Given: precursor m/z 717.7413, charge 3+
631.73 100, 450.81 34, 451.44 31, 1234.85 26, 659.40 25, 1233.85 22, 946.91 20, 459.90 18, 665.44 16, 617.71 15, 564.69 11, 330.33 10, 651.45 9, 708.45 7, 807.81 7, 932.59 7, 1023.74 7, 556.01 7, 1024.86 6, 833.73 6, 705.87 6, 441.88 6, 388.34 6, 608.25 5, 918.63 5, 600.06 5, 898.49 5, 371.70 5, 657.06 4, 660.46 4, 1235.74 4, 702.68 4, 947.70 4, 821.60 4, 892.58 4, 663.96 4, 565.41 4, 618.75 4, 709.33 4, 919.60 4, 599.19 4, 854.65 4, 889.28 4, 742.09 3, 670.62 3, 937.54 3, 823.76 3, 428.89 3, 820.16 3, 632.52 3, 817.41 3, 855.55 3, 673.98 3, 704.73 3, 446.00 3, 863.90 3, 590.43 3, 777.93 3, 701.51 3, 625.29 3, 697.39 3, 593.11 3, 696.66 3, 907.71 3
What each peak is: y14^3 631.73 | b6-H2O^2 450.81 | y11 1233.85 | y14^2 946.91 | b6^2 or y8-H2O^2 459.90 | y15^3 665.44 | y11^2 617.71 | b8^2 564.69 | y5 651.45 | y6 708.45 | y9 1023.74 | y12^2 833.73 | b6 918.63 | y7 821.60 | y6 isotope 709.33 | b15^2 907.71
Best candidate: TGTPEK(tmtpro)PLSDLGLLSYR (confident)
Mods: a TMTpro tag on K6
Molecular formula: C90[13C]7H160N22[15N]2O30
Calculated monoisotopic mass: 2150.1908 Da
Error: +5.2 ppm
Neutral mass: 2150.202 Da
Residues whose order the peaks leave open: T1-G2, P4-E5, P7-L8, S9-D10, L13-S15, Y16-R17

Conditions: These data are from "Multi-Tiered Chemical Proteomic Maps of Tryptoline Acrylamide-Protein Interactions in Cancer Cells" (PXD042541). Species of origin: Homo sapiens. The study maps protein targets of stereochemically defined, alkyne-tagged tryptoline acrylamide electrophiles (stereoprobes) in human cancer cells. It combines protein-directed and cysteine-directed activity-based protein profiling of compound-treated cells. Each run appears to combine several compound treatments in one multiplexed sample. Sample conditions: strain: Ramos; material: cells. Enzyme used for proteolysis: trypsin. The data were collected using CID fragmentation. Expect fragment mass errors of up to 0.5 m/z.